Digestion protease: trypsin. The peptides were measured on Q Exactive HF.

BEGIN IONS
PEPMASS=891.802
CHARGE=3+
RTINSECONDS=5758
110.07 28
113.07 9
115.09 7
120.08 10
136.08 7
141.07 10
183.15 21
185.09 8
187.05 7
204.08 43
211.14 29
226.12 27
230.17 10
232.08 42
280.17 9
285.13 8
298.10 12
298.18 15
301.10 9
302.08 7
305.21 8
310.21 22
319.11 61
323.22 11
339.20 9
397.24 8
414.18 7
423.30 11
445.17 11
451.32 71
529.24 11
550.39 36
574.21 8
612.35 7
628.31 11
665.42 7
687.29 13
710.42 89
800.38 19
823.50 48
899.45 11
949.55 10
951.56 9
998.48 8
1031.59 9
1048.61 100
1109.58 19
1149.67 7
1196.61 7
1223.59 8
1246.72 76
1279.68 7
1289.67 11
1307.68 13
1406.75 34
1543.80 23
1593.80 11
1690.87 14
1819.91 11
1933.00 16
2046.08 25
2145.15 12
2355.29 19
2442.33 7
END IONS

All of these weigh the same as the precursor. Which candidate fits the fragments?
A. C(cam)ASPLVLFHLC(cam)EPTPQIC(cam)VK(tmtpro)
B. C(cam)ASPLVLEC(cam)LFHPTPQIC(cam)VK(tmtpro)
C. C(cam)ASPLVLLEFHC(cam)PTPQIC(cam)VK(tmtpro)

Final answer: C, C(cam)ASPLVLLEFHC(cam)PTPQIC(cam)VK(tmtpro). Totals of matched b and y ions: 17 for A, 17 for B and 21 for C.

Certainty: near certain
Ions assigned:
- y6, 1048.61
- y3, 710.42
- y8, 1246.72
- y1, 451.32
- b3, 319.11
- y4, 823.50
- a2, 204.08
- b2, 232.08
- y2, 550.39
- y9, 1406.75
- PL internal, 211.14
- imm. H, 110.07
- PQ internal, 226.12
- y14, 2046.08
- y10, 1543.80
- PLV internal, 310.21
- PL-CO internal, 183.15
- y17, 2355.29
- y13, 1933.00
- SPL internal, 298.18
- y11, 1690.87
- HC(cam) internal, 298.10
- y15, 2145.15
- PLVL internal, 423.30
- b5, 529.24
- y12, 1819.91
- FHC(cam) internal, 445.17
- b6, 628.31
- imm. F, 120.08
- PQI internal, 339.20
- y6-NH3, 1031.59
- b3-H2O, 301.10
- y5, 951.56
- SPL-H2O internal, 280.17
- SPLV internal, 397.24
- EFHC(cam) internal, 574.21
- SP internal, 185.09
- FH internal, 285.13
- whole tag, 305.21
- PLVLLE internal, 665.42
- EFH internal, 414.18
- y7, 1149.67
- y18, 2442.33